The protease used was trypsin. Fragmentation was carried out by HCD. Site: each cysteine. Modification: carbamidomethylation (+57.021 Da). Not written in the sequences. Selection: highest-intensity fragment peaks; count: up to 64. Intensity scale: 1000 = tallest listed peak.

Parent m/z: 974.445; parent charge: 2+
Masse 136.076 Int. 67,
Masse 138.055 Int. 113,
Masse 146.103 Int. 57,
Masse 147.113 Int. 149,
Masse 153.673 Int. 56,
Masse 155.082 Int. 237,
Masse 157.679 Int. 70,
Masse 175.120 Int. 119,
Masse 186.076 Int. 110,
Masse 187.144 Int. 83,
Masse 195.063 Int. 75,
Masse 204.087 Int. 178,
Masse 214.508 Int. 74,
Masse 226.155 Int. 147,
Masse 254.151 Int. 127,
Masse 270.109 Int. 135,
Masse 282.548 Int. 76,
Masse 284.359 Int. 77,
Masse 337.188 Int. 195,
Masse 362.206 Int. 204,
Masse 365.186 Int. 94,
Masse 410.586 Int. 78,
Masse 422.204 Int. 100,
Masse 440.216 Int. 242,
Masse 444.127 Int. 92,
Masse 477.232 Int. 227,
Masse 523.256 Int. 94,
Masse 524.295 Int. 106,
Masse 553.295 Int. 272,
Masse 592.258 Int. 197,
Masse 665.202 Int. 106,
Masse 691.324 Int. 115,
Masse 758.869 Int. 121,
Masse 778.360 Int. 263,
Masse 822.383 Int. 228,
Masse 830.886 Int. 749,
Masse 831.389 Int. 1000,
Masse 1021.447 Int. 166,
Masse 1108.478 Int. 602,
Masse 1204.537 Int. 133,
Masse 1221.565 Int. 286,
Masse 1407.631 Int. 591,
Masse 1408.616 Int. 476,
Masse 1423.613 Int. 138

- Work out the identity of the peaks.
  147.113: y1 +K | 362.206: y3 +SQ | 477.232: y4 +D | 592.258: y5 +D | 691.324: y6 +V | 778.360: y7 +S | 1021.447: y9 +QD | 1108.478: y10 +S | 1221.565: y11 +I | 1407.631: y13 +GE | 830.886: y16^2 +PGV | 1204.537: y11-NH3 | 822.383: y16-NH3^2 | 270.109: b3-H2O | 523.256: b6-H2O | 155.082: internal PG | 254.151: internal PGV | 440.216: internal PGVGE | 831.389: y16^2+i

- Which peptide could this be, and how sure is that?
  * ASEPGVGEISQDSVDDSQK 99%

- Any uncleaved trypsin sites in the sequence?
  No missed cleavages.

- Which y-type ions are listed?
  y1, y3, y4, y5, y6, y7, y9, y10, y11, y13 and y16.

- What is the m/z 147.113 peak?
  It is y1 at m/z 147.113: the last residue (K), charge 1+.